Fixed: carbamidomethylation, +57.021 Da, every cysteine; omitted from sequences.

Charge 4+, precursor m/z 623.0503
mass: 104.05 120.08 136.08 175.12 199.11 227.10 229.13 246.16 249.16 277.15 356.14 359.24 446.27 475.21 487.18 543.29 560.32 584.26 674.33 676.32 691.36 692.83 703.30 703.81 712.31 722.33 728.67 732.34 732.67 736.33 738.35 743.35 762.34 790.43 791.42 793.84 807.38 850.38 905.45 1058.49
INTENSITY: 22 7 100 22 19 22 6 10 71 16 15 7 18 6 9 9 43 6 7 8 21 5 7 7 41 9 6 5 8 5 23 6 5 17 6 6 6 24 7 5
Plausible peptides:
- IYPEEMIQTGISAIDVMNSIAR and a calcium ion in place of two protons (+37.947 Da), position not fixed by the fragments: 90%
Fragment annotation: Imm-Y (136.08), a2 (249.16), y5 (560.32), internal PE (227.10), y1 (175.12), Imm-M (104.05), y6 (691.36), internal PE-CO (199.11), y4 (446.27), y7 (790.43), b2 (277.15), internal PEE (356.14), y2 (246.16), y5-NH3 (543.29), internal PEEM (487.18), y3 (359.24), y6-NH3 (674.33), y15^2+ (807.38), y2-NH3 (229.13), y14^2+ (743.35), y13^2+ (692.83), y19^2+ (1058.49)

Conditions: Proteins were proteolysed with trypsin. Peptides were fragmented with HCD and the spectra were recorded on Q Exactive Plus.